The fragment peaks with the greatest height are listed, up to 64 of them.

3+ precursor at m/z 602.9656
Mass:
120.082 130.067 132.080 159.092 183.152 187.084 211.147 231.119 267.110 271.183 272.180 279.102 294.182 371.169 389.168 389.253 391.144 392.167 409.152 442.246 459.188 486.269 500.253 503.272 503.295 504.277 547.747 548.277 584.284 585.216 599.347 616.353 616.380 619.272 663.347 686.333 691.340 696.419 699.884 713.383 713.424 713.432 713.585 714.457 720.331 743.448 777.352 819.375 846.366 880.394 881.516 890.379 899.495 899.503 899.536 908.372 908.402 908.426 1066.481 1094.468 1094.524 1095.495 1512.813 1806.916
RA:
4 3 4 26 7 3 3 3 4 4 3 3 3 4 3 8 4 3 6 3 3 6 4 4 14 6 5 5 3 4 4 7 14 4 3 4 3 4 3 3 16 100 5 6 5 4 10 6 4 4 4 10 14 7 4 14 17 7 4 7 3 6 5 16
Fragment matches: 389.253 y3; 503.295 y4; 616.380 y5; 713.432 y6; 899.503 y7; 699.884 y12^2; 409.152 b3; 720.331 b6; 777.352 b7; 908.402 b8; 1094.468 b9; 486.269 y4-NH3; 599.347 y5-NH3; 881.516 y7-H2O; 391.144 b3-H2O; 890.379 b8-H2O; 1066.481 a9; 1806.916 precursor; 500.253 internal PLTGM; 686.333 internal PLTGMW; 120.082 immonium F; 159.092 immonium W
Proposed peptide: FTC[Carbamidomethyl]PLTGMWPINTLR, probability 0.99
Modified residues: carbamidomethylation on C3 | Chemical formula: C82H127N21O21S2 | Theoretical neutral mass: 1805.8957 Da | Mass error: -11.4 ppm | Bond coverage: 8 of 14 | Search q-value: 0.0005 | Observed mass: 1805.875 Da

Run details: organism=Mus musculus. Mouse urinary proteins analysed by semiquantitative LC-MS/MS on a TripleTOF 5600. The protease here was trypsin. The data come from TripleTOF 5600.